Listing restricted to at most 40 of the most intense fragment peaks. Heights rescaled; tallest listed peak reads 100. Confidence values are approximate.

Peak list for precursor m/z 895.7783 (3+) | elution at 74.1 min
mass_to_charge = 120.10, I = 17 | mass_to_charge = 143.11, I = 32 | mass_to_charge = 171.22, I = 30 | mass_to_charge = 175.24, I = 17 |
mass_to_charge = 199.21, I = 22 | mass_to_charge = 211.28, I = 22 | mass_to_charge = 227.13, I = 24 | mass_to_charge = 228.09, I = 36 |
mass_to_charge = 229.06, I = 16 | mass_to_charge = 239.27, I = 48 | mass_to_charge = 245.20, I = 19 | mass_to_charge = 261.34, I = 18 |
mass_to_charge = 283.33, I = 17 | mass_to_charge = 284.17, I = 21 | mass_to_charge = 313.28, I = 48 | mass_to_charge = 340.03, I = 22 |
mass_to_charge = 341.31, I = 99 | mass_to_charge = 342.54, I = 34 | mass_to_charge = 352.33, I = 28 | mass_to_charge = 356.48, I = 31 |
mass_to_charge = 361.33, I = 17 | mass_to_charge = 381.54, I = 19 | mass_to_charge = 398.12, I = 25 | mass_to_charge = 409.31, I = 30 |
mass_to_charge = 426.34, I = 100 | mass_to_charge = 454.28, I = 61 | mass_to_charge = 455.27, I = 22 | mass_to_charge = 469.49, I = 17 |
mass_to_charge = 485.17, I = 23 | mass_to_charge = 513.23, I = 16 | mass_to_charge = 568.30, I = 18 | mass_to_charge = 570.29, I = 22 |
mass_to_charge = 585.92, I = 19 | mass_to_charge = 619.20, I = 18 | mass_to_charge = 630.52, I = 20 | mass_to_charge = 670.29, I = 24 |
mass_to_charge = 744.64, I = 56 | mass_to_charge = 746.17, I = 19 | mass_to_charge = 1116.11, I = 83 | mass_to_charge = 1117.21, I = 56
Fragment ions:
261.34: y2
398.12: y3
570.29: y5
1116.11: y19(2+)
744.64: y19(3+)
284.17: b3
341.31: b4
454.28: b5
143.11: a2
171.22: b2 or b4(2+)
120.10: imm. F
455.27: b5 M+1
Call: GLLGLPEEETELDNLTEFNTAHNK picked at isotope +1 [good, 85%]
Monoisotopic mass: 2683.2977 Da; Matched intensity: 38%; Cleavages seen: 6 of 23; Protein match: Nuclear inhibitor of protein phosphatase 1 (Ppp1r8, Q8R3G1); Precursor neutral mass: 2684.313 Da (M+1 peak)

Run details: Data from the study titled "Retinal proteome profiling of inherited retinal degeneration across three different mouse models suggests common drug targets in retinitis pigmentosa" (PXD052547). The sample was sourced from Mus musculus. Experimental condition: material: retina; genotype: RhoP23H/WT heterozygous; health: retinitis pigmentosa model (autosomal dominant). The digesting enzyme was trypsin. The mass spectrometer used was Orbitrap Fusion Lumos, with HCD as the fragmentation method. Low-resolution MS/MS; allow 0.5 m/z on fragment masses.